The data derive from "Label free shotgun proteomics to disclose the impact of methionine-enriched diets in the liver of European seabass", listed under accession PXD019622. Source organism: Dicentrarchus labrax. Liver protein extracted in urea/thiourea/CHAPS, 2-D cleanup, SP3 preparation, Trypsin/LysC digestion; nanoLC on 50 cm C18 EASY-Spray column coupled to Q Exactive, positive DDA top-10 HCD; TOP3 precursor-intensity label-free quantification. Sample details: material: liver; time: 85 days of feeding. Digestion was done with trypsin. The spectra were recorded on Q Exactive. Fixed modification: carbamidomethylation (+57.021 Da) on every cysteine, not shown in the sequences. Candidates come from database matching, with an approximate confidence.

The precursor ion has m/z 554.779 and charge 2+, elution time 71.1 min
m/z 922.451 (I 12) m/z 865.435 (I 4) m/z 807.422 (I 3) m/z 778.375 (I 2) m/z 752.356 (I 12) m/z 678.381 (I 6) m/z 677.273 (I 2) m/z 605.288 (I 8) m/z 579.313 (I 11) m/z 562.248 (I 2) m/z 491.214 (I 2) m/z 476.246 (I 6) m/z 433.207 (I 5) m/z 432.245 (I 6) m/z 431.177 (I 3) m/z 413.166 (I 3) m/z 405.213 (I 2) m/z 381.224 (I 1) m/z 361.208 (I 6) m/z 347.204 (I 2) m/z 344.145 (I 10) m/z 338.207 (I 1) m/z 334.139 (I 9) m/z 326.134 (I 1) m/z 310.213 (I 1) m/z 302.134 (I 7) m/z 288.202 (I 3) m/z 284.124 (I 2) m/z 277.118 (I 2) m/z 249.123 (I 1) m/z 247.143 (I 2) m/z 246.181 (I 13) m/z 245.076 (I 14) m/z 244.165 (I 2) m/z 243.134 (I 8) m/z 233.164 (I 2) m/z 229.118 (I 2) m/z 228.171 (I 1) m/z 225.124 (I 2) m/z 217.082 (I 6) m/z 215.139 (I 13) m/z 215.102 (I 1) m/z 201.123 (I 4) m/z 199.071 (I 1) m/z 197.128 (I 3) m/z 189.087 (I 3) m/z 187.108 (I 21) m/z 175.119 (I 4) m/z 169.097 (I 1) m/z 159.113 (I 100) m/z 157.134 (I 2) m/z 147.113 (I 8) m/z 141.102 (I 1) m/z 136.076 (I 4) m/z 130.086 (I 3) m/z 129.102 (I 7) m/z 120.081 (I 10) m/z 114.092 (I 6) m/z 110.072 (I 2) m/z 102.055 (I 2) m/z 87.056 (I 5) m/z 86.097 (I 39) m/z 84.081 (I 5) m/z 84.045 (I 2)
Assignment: SVDEVFADVK (confidence 99%)
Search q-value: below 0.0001
Residues whose order the peaks leave open: S1-V2
Fragment annotation:
147.113 → y1+
246.181 → y2+
361.208 → y3+
432.245 → y4+
579.313 → y5+
678.381 → y6+
807.422 → y7+
922.451 → y8+
187.108 → b2+
302.134 → b3+
431.177 → b4+
129.102 → y1-H2O+
130.086 → y1-NH3+
228.171 → y2-H2O+
169.097 → b2-H2O+
284.124 → b3-H2O+
413.166 → b4-H2O+
159.113 → a2+
201.123 → internal-EV-CO
215.102 → internal-VD
217.082 → internal-DE-CO
229.118 → internal-EV
245.076 → internal-DE
247.143 → internal-VF
326.134 → internal-VDE-H2O
334.139 → internal-FAD
344.145 → internal-VDE
433.207 → internal-VFAD
491.214 → internal-DEVF
84.045 → immonium E-H2O
84.081 → immonium K-NH3
102.055 → immonium E
120.081 → immonium F
Apparently also in the isolation window: ELIFEETAR, 2+, precursor 554.29. Ions: y1+ 175.119, b2+ 243.134, y3+ 347.204, y4+ 476.246, y5+ 605.288, y6+ 752.356, y7+ 865.435